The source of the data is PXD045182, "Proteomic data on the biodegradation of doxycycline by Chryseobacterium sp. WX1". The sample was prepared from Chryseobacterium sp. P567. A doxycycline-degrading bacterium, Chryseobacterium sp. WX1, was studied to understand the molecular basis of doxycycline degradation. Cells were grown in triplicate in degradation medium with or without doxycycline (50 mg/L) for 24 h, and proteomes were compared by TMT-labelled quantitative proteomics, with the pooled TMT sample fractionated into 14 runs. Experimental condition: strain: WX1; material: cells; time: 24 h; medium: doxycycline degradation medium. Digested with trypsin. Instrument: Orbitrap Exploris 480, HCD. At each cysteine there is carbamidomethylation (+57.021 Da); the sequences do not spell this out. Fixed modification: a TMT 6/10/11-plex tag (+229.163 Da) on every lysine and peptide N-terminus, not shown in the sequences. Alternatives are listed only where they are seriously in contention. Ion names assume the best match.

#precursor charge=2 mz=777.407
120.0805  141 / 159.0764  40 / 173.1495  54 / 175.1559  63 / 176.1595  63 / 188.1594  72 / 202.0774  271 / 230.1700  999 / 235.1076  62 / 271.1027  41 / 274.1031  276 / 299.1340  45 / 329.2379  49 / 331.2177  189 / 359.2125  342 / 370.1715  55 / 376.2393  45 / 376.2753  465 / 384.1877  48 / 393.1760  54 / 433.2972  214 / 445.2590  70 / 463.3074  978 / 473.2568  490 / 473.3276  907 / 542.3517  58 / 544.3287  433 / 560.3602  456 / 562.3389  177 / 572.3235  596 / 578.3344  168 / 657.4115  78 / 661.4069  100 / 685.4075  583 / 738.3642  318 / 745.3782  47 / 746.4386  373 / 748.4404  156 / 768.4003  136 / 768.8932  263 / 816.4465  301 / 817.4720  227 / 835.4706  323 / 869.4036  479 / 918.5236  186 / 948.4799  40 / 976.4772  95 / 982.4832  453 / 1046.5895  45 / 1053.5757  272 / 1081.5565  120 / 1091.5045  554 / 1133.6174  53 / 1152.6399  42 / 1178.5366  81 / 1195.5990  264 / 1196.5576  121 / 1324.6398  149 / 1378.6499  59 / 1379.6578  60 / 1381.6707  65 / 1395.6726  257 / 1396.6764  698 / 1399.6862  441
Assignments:
376.2753: y1
463.3074: y2
578.3344: y3
738.3642: y4
869.4036: y5
982.4832: y6
1081.5565: y7
1195.5990: y8
359.2125: b1
473.2568: b2
572.3235: b3
685.4075: b4
816.4465: b5
976.4772: b6
1091.5045: b7
1178.5366: b8
331.2177: a1
445.2590: a2
544.3287: a3
657.4115: a4
948.4799: a6
768.4003: precursor-H2O++
768.8932: precursor-NH3++
230.1700: whole tag
Rank 1: ENVLMCDSK
P(correct): 99%
PTMs: only the fixed ones; Explained intensity: 55%; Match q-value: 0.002; Measured neutral mass: 1552.799 Da; Residues the ladder does not order: none